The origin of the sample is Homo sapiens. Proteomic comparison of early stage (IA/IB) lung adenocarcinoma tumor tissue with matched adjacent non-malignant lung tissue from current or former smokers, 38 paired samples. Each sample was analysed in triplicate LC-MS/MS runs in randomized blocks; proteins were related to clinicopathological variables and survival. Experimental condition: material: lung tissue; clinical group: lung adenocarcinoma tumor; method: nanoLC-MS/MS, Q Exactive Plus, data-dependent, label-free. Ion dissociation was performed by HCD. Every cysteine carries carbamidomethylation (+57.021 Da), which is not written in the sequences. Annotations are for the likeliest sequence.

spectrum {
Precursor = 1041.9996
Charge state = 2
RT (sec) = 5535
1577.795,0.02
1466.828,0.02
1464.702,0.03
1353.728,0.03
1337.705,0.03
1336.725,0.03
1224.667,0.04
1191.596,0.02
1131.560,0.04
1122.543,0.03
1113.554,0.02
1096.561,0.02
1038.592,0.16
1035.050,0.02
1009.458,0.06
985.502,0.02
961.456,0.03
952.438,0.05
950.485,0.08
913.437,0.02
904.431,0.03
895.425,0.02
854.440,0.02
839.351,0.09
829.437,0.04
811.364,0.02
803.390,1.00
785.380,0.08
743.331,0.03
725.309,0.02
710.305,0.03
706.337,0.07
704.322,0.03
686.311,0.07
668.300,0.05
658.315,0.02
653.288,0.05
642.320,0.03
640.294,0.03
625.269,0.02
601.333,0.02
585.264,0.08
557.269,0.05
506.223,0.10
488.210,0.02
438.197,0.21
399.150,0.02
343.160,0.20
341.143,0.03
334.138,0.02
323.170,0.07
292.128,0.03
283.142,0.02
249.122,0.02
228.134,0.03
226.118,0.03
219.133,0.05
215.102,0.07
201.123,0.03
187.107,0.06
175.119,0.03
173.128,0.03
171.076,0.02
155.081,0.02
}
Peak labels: 219.133: y2 +TV, 706.337: y6, 803.390: y7 +P, 904.431: y8 +T, 961.456: y9 +G, 1131.560: y11 +GL, 215.102: b2 +DV, 343.160: b3 +Q, 506.223: b4 +Y, 653.288: b5 +F, 710.305: b6 +G, 839.351: b7 +E, 952.438: b8 +I, 1009.458: b9 +G, 1122.543: b10 +L, 201.123: y2-H2O, 785.380: y7-H2O, 1113.554: y11-H2O, 488.210: b4-H2O, 187.107: a2, 811.364: a7, 226.118: int. PQ, 228.134: int. VQ, 249.122: int. FT, 292.128: int. QY, 323.170: int. PPQ, 334.138: int. FGE, 341.143: int. PQN(deam), 438.197: int. PPQN(deam), 585.264: int. PPQN(deam)F, 686.311: int. PPQN(deam)FT
Candidate: DVQYFGEIGLGTPPQN(deam)FTV
ID confidence: favoured
Lower-ranked matches: DVQYFGEIGLGTPPQ(deam)NFTV (outside chance)
The site of the modification is ambiguous.
Source protein: Napsin-A (NAPSA, O96009); Observed mass: 2081.985 Da